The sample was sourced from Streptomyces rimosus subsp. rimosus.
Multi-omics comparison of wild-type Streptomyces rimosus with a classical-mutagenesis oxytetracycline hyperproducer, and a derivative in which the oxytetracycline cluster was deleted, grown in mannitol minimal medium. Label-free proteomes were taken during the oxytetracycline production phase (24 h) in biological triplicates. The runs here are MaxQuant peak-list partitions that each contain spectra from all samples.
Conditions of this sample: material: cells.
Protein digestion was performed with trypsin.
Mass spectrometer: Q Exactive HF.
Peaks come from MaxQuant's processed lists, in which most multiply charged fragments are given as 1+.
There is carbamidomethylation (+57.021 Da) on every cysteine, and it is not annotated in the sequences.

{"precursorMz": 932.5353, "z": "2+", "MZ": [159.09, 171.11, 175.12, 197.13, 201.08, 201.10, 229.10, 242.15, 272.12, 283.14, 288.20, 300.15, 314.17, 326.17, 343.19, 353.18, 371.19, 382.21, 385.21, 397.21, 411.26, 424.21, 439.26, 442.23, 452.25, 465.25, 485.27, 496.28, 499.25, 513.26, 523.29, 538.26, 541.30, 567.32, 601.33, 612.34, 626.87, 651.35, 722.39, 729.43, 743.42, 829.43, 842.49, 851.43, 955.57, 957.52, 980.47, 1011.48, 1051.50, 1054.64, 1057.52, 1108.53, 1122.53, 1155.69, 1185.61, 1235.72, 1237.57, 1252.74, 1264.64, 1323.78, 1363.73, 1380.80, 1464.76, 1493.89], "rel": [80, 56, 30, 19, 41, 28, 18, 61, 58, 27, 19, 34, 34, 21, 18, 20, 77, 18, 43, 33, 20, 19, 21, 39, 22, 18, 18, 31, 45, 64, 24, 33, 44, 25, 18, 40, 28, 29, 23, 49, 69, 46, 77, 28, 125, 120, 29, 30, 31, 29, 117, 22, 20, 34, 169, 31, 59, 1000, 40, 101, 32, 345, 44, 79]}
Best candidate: VAAELGAPTVLVNNAGVLR [0.99]
Mods: none; Molecular formula: C82H142N24O25; Intensity explained: 57%; Protein: Short-chain reductase protein NovJ (novJ, A0ABY3ZBP2); Measured neutral mass: 1863.056 Da; Order taken from the database: V1-A3, N13-V17, L18-R19
Peak labels: y2 (288.20); y7 (743.42); y8 (842.49); y9 (955.57); y10 (1054.64); y11 (1155.69); y12 (1252.74); y12 2+ (626.87); y13 (1323.78); y14 (1380.80); y15 (1493.89); b3 (242.15); b4 (371.19); b6 (541.30); b7 (612.34); b6-H2O (523.29); int(AAE) (272.12); int(AEL) (314.17); int(AAEL) (385.21); int(PTVL) (411.26)